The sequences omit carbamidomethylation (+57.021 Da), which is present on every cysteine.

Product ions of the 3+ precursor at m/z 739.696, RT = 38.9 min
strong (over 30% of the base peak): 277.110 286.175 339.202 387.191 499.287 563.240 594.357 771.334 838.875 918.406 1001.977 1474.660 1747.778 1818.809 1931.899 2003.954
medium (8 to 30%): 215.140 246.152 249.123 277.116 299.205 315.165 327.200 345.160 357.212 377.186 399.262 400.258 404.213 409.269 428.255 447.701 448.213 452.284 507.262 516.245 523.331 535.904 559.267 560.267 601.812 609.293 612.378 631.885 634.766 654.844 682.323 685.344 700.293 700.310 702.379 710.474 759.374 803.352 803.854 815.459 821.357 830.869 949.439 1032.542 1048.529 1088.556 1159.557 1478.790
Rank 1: TLALAAAMGNSGQIFAHDSDAR (99%)
Modified residues: none
Calculated mass: 2216.0644 Da
Share of listed intensity explained: 56%
Cleavages seen: 15 of 21
Protein: tRNA/rRNA methyltransferase (CCNA_01691, A0A0H3C8K3)
Organism: Caulobacter vibrioides
Order not shown by the fragments: T1-L2, G9-G12, S19-D20, A21-R22
Fragment ions: 215.140 (b2); 246.152 (y2); 286.175 (b3); 327.200 (int ALAA); 345.160 (int AAAM); 399.262 (b4); 448.213 (y4); 452.284 (b5-H2O); 516.245 (y9++); 523.331 (b6-H2O); 563.240 (y5); 594.357 (b7-H2O); 612.378 (b7); 700.293 (y6); 700.310 (y13-H2O++); 771.334 (y7); 803.352 (y15++); 803.854 (y15++ isotope); 838.875 (y16++); 918.406 (y8); 1001.977 (y20++); 1159.557 (y10); 1474.660 (y14); 1747.778 (y17); 1818.809 (y18); 1931.899 (y19)
Probable co-eluting peptide: EFLGDTIGQIAGEK, 2+, precursor 739.38. Ions: 277.116 (b2); 404.213 (y4); 702.379 (y7); 815.459 (y8); 1088.556 (y11)

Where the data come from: Species sampled: Caulobacter vibrioides NA1000. Recorded for this sample: strain: NA1000; material: whole cells. Proteolysis was carried out with trypsin. MS instrument: timsTOF Pro.